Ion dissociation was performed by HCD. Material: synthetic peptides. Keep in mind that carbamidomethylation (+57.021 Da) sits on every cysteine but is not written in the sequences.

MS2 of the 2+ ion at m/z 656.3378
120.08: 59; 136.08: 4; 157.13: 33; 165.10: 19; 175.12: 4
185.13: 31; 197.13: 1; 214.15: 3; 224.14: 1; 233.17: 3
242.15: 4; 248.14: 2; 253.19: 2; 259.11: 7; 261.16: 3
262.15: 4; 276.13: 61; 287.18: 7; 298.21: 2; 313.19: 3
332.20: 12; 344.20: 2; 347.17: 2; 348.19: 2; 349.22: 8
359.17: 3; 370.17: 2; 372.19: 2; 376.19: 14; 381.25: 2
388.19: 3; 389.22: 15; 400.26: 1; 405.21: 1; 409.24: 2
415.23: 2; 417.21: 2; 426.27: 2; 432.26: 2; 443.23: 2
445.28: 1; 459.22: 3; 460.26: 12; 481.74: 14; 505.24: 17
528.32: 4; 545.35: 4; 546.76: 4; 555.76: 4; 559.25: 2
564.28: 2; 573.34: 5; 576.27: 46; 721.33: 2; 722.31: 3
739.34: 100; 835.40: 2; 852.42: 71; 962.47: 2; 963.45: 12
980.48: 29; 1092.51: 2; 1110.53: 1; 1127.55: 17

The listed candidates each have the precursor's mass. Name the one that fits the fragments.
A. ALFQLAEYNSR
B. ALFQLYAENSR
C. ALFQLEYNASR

ALFQLYAENSR, listed as B.

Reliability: firm, 99%
Matched peaks:
175.12 → y1
262.15 → y2
376.19 → y3
505.24 → y4
576.27 → y5
739.34 → y6
370.17 → y6 2+
852.42 → y7
980.48 → y8
1127.55 → y9
564.28 → y9 2+
185.13 → b2
332.20 → b3
460.26 → b4
573.34 → b5
359.17 → y3-NH3
559.25 → y5-NH3
721.33 → y6-H2O
722.31 → y6-NH3
835.40 → y7-NH3
962.47 → y8-H2O
963.45 → y8-NH3
481.74 → y8-H2O 2+
1110.53 → y9-NH3
555.76 → y9-NH3 2+
443.23 → b4-NH3
157.13 → a2
432.26 → a4
545.35 → a5
214.15 → int. QL-CO
233.17 → int. LF-CO
242.15 → int. QL
248.14 → int. FQ-CO
261.16 → int. LF
276.13 → int. FQ
348.19 → int. LYA
389.22 → int. LFQ
405.21 → int. QLY
120.08 → immonium F
136.08 → immonium Y